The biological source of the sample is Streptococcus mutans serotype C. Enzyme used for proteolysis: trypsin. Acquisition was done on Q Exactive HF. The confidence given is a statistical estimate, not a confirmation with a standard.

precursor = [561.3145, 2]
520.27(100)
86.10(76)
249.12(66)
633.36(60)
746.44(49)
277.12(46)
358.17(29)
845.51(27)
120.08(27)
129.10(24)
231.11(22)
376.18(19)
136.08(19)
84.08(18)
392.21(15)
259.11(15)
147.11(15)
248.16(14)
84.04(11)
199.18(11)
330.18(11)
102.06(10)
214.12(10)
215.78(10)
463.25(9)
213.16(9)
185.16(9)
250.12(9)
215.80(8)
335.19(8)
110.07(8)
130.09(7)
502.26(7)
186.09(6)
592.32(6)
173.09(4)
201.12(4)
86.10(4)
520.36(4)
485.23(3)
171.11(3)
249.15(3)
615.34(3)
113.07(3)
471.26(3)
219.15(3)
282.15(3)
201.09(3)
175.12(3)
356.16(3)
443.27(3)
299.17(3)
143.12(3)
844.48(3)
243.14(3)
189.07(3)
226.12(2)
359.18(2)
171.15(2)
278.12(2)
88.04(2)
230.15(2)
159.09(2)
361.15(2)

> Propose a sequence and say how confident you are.
1. EFVLIGAGSTK, almost certain, 99%

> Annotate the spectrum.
{"84.04": "imm(E-H2O)", "84.08": "imm(K-NH3)", "86.10": "imm(L/I)", "102.06": "a1", "120.08": "imm(F)", "129.10": "y1-H2O", "130.09": "y1-NH3", "143.12": "internal-IG-CO", "147.11": "y1", "171.11": "internal-IG", "185.16": "internal-VL-CO", "213.16": "internal-VL", "230.15": "y2-H2O", "248.16": "y2", "249.12": "a2", "259.11": "b2-H2O", "277.12": "b2", "299.17": "internal-IGAG", "335.19": "y3", "358.17": "b3-H2O", "376.18": "b3", "392.21": "y4", "463.25": "y5", "471.26": "b4-H2O", "502.26": "y6-H2O", "520.27": "y6", "615.34": "y7-H2O", "633.36": "y7", "746.44": "y8", "845.51": "y9"}

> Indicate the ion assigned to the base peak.
Peak m/z 520.27 -> y6: the last 6 residues (GAGSTK), charge 1+.